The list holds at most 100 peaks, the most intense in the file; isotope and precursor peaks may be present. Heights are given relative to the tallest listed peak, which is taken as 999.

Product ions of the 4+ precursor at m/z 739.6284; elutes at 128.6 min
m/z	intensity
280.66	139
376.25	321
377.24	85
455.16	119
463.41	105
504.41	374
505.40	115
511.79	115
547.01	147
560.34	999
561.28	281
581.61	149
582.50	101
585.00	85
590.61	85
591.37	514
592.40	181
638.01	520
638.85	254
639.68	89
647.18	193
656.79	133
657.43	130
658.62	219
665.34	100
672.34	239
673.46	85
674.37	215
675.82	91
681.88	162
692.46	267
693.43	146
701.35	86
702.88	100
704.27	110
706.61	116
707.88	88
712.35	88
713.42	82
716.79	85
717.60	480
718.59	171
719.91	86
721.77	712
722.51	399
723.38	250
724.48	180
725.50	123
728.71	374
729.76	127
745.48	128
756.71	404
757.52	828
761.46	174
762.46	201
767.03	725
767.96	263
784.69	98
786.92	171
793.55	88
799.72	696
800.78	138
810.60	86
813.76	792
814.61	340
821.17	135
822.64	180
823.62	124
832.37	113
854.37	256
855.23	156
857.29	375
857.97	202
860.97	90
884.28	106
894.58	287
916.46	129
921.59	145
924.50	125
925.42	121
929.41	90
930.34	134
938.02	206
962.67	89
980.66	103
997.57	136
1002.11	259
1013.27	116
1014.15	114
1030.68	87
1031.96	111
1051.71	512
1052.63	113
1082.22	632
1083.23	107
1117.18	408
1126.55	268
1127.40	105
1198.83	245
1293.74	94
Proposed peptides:
- [TMT6plex]-QWQPDIEWAEQFSGAVMYPSK[TMT6plex] - 99%
Chemical formula: C131[13C]8H201N29[15N]2O38S
Precursor error: +5.6 ppm
Explained intensity: 30%
Protein's organism: Mus musculus
Measured neutral mass: 2954.484 Da
Order not fixed by the main ion series: Q1-Q3, P4-D5, G14-A15
Fragment assignments:
376.25,y1
463.41,y2
560.34,y3
854.37,y5
658.62,y10++
722.51,y11++
786.92,y12++
822.64,y13++
672.34,b3
884.28,b5
997.57,b6
1126.55,b7
756.71,b10++
821.17,b11++
894.58,b12++
938.02,b13++
1002.11,b15++
1051.71,b16++
1117.18,b17++
1198.83,b18++
377.24,y1 iso1
561.28,y3 iso1
673.46,b3 iso1
855.23,y5 iso1
1127.40,b7 iso1

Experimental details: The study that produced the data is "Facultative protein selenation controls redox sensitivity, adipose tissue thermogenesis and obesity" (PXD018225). The sample under study is from Mus musculus. Cleaved with trypsin. Spectra from LTQ Orbitrap Velos, fragmentation method CID. Fragment masses are of low resolution, good to about 0.5 m/z.